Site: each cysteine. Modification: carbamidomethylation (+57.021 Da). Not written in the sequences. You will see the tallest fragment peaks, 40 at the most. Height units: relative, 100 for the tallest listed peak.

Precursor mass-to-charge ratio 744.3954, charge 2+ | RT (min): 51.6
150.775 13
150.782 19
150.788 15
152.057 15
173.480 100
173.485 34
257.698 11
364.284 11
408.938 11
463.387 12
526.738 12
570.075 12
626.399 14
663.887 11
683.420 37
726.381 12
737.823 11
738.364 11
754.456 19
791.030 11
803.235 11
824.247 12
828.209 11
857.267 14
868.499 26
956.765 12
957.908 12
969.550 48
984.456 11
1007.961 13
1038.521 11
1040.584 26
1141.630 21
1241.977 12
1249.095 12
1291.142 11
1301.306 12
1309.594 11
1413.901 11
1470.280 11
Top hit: TGTSTATNAGPLLQR
Match probability: 99%
Not ruled out: -
Mods: none
Calculated mass: 1486.7740 Da
Error: +1.5 ppm
Intensity explained: 27%
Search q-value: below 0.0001
Protein: Globin (CHLRE_16g662750v5, A0A2K3CTN8)
Location: 41-55
Neutral mass: 1486.776 Da
Residues whose order the peaks leave open: T1-S4, P11-R15
Peak assignments: 626.40 y5, 683.42 y6, 754.46 y7, 868.50 y8, 969.55 y9, 1040.58 y10, 1141.63 y11

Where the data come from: Species: Chlamydomonas reinhardtii. Sample details: material: soluble secretome of mating gametes; extract: SDS-PAGE gel slice, tryptic digest. The peptides result from digestion with trypsin. Which instrument and fragmentation? Orbitrap Fusion and HCD.